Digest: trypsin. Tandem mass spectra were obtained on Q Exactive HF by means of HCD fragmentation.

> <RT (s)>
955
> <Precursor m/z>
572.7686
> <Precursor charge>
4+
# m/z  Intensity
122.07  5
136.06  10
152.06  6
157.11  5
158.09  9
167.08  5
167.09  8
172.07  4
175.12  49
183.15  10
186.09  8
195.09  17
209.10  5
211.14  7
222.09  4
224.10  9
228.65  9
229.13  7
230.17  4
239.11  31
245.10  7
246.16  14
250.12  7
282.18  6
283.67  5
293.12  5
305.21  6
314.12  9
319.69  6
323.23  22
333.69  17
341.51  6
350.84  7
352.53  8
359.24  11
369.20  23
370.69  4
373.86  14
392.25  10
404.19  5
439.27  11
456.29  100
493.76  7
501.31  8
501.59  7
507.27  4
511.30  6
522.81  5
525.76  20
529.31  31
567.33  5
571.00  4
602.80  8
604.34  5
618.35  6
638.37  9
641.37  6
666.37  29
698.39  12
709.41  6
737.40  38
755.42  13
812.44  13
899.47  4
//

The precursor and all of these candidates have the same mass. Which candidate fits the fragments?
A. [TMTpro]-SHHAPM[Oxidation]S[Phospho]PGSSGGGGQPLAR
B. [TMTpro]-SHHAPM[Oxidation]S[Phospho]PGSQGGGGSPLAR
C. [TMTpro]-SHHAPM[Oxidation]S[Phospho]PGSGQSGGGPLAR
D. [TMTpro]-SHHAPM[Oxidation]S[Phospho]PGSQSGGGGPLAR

Answer: A, [TMTpro]-SHHAPM[Oxidation]S[Phospho]PGSSGGGGQPLAR.

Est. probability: 98%
Labelled peaks: 157.11 (y1-18), 158.09 (y1-17), 172.07 (GGG internal), 175.12 (y1), 183.15 (PL-28 internal), 186.09 (GQ internal), 209.10 (HA internal), 211.14 (PL internal), 228.65 (y4^2+), 229.13 (y2-17), 245.10 (PM[Oxidation] internal), 246.16 (y2), 282.18 (PLA internal), 305.21 (whole tag), 333.69 (b3^2+), 359.24 (y3), 369.20 (b4^2+), 392.25 (b1), 439.27 (y4-17), 456.29 (y4), 493.76 (y11^2+), 501.31 (a2), 511.30 (b2-18), 525.76 (b7-98^2+), 529.31 (b2), 567.33 (y5-17), 602.80 (b9-98^2+), 638.37 (a3), 641.37 (y6), 666.37 (b3), 698.39 (y7), 709.41 (a4), 737.40 (b4), 755.42 (y8), 812.44 (y9), 899.47 (y10)